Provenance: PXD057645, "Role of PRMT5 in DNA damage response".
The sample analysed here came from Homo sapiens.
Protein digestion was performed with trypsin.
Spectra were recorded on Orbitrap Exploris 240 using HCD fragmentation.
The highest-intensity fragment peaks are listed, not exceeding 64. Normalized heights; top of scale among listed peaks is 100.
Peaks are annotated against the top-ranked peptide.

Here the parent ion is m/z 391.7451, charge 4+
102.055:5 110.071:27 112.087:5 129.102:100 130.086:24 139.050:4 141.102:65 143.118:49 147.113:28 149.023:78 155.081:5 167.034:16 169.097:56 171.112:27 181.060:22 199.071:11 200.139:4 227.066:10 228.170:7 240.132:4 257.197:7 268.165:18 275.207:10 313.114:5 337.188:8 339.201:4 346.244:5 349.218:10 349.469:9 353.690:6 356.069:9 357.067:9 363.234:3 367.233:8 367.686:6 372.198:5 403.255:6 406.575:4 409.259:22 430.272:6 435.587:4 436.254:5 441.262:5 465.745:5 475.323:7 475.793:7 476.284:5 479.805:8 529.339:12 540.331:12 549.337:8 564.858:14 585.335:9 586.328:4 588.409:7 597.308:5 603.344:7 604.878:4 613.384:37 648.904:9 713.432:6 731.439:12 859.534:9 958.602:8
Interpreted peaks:
y1 +K	147.113
y2 +K	275.207
y3 +A	346.244
y5 +QE	603.344
y6 +K	731.439
y7 +K	859.534
y7(2+)	430.272
y8 +V	958.602
y8(2+)	479.805
y9(2+) +V	529.339
y10(2+) +A	564.858
y11(2+) +P	613.384
y11(3+)	409.259
y12(2+) +A	648.904
y13(4+) +P	349.218
b2 +VA	171.112
b3 +P	268.165
b4 +A	339.201
b5 +P	436.254
y1-H2O	129.102
y1-NH3	130.086
y2-H2O	257.197
y5-H2O	585.335
y6-H2O	713.432
a2	143.118
int APA	240.132
int APAP	337.188
int PAVV	367.233
Imm-E	102.055
y13(4+) M+1	349.469
Sequence: VAPAPAVVKKQEAKK [very strong, 99%]
Molecular formula: C71H126N20O19
Theoretical neutral mass: 1562.9508 Da
Share of listed intensity explained: 52%
Backbone bonds with an ion: 12 of 14
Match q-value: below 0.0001
Protein: Large ribosomal subunit protein eL8 (RPL7A, P62424)
Residues whose order the peaks leave open: V1-A2, Q11-E12